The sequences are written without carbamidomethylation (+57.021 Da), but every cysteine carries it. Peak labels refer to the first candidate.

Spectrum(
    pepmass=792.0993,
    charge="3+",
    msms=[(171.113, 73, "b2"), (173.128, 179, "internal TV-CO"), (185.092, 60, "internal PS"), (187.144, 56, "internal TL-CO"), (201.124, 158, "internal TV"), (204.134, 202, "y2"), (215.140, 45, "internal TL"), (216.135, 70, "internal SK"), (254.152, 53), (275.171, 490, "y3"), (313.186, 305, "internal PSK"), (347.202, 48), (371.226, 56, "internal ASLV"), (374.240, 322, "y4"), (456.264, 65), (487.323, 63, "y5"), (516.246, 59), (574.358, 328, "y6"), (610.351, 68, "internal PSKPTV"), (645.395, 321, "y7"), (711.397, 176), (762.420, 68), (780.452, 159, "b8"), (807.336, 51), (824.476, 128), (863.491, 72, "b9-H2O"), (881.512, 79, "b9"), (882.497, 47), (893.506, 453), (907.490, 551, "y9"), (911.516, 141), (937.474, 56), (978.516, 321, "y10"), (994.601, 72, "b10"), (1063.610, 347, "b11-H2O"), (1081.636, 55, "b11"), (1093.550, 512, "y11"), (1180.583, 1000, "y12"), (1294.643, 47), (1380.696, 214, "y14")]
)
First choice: GLPSKPTVTLSLSDADFASLVAGK (confidence 99%)
PTMs: none
Molecular formula: C106H176N26O35
Monoisotopic mass: 2373.2791 Da
Error: -1.3 ppm
Bonds covered: 15 of 23
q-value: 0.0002
Protein's organism: Verticillium dahliae
Residues the ladder does not order: G1-L2, P3-V8, D16-F17, G23-K24

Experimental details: Origin (species): Verticillium dahliae JR2. Recorded for this sample: strain: JR2; material: mycelium; medium: potato dextrose medium; time: 72 h growth; extract: GFP-Trap affinity pull-down. The protease used was trypsin. The spectra were recorded on Q Exactive HF. The peak lists were processed by MaxQuant, which moves fragments of known charge to their 1+ m/z.